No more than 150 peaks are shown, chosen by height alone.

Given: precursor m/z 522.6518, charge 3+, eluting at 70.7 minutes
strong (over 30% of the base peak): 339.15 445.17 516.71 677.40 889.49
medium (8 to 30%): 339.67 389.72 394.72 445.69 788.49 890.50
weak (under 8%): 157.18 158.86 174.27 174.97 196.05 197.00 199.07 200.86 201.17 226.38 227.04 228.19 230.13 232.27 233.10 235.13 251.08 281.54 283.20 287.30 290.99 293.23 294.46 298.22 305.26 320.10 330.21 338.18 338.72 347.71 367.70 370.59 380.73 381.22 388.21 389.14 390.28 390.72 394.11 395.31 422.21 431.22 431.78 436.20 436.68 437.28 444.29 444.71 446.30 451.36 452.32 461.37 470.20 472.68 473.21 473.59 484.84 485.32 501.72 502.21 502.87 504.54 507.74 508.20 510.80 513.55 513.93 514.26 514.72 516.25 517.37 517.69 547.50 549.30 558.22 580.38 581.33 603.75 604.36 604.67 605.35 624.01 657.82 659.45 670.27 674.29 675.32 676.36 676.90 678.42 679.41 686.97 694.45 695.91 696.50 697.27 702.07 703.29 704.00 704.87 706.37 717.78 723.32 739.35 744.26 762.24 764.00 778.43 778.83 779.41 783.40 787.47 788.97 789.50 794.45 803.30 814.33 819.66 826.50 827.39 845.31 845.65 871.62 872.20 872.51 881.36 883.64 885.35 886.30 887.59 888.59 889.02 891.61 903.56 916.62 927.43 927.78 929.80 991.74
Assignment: [TMTpro]-ALDALTPEK[TMTpro], probability 99%
Modified residues: a TMTpro tag on the N-terminus and a TMTpro tag on K9; Molecular formula: C58[13C]14H122N12[15N]4O21; Intensity explained: 77%; Cleavages seen: 5 of 8; Source protein: Neopullulanase / Maltodextrin glucosidase (KY5_2221c, A0A291Q692); Position in protein: 527-535; Measured neutral mass: 1564.934 Da; Order taken from the database: A1-A4
Interpreted peaks:
y3(2+)	339.15
b6(2+)	445.17
prec-H2O(3+)	516.71
y3	677.40
b6	889.49
y4(2+)	389.72
b5(2+)	394.72
b6 M+1	890.50
b5	788.49
b7-H2O(2+)	484.84
y3 M+1	678.42
y1	451.36
y2	580.38
b4	675.32
y1 M+1	452.32
y2 M+1	581.33

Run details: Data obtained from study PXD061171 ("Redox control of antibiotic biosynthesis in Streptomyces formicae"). Biological source: Streptomyces formicae. The sample: material: whole-cell biomass; medium: SFM agar; time: 5 days growth. Proteolysis was carried out with trypsin. Tandem mass spectra were obtained on Orbitrap Eclipse by means of CID fragmentation. The fragment scans are low resolution (about ±0.5 m/z).